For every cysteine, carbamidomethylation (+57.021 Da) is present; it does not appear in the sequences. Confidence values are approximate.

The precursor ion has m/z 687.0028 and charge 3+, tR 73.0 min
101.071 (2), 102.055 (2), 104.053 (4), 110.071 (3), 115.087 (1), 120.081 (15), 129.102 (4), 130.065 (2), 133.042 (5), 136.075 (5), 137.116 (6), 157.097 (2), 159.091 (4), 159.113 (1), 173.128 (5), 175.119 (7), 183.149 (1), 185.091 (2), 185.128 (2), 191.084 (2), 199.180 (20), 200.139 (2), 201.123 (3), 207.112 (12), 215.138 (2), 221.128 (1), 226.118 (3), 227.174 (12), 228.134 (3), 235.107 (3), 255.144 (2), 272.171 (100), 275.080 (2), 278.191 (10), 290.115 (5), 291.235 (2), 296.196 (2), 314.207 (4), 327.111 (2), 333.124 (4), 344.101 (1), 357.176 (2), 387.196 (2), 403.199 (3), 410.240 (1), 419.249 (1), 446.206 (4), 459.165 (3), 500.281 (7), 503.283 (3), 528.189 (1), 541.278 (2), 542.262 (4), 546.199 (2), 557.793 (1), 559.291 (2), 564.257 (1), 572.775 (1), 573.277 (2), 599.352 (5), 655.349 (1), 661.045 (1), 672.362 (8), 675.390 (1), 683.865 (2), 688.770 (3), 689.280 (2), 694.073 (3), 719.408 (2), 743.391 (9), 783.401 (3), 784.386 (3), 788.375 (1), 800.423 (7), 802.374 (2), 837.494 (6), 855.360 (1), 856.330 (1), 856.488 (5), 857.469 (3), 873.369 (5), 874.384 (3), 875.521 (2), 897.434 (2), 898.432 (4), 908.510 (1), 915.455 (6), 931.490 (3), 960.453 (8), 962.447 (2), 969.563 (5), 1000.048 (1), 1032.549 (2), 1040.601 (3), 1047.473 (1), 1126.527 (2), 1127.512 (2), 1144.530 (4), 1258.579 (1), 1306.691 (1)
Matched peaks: y1 +R at 175.119, y2 +P at 272.171, y3 +D at 387.196, y4 +L at 500.281, y5 +V at 599.352, y7 +NS at 800.423, y8 +C at 960.453, y9 +S at 1047.473, y10 +P at 1144.530, y10++ at 572.775, y11 +N at 1258.579, b2 +LL at 227.174, b3 +S at 314.207, b5 +MN at 559.291, b6 +L at 672.362, b8 +EN at 915.455, y2-NH3 at 255.144, y10-H2O at 1126.527, y10-NH3 at 1127.512, y10-NH3++ at 564.257, b3-H2O at 296.196, b5-H2O at 541.278, b5-NH3 at 542.262, b6-NH3 at 655.349, b7-H2O at 783.401, b7-NH3 at 784.386, b8-H2O at 897.434, b8-NH3 at 898.432, a2 at 199.180, int(PS-CO) at 157.097, int(LS-CO) at 173.128, int(PS) at 185.091, int(NL-CO) at 200.139, int(LS) at 201.123, int(NL) at 228.134, int(CN) at 275.080, int(SMN) at 333.124, int(NLE) at 357.176, int(LSMN) at 446.206, int(NPSC) at 459.165, int(PSCNS) at 546.199, immonium E at 102.055, immonium M at 104.053, immonium C(cam) at 133.042, y10++ iso1 at 573.277
Peptide call: LLSMNLENPSCNSVLDPR - almost certain
Modifications: only the fixed ones; Chemical formula: C85H143N25O30S2; Monoisotopic mass: 2057.9874 Da; Matched intensity: 61%; Taxon: Homo sapiens; Precursor neutral mass: 2057.987 Da; Order not fixed by the main ion series: M4-N5, N12-S13

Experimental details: This sample is of Homo sapiens origin. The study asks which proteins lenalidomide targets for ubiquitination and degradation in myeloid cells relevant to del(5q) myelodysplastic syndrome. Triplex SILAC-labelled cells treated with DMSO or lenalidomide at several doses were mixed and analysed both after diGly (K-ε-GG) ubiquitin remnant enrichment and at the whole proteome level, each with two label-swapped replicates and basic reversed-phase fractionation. Recorded for this sample: extract: whole proteome; method: triplex SILAC (light/medium/heavy), basic reversed-phase fractionation, Q Exactive; silac mix: light lenalidomide 1 uM, medium lenalidomide 10 uM, heavy DMSO; fraction: 16. Cleavage enzyme: trypsin. Fragmentation method: HCD.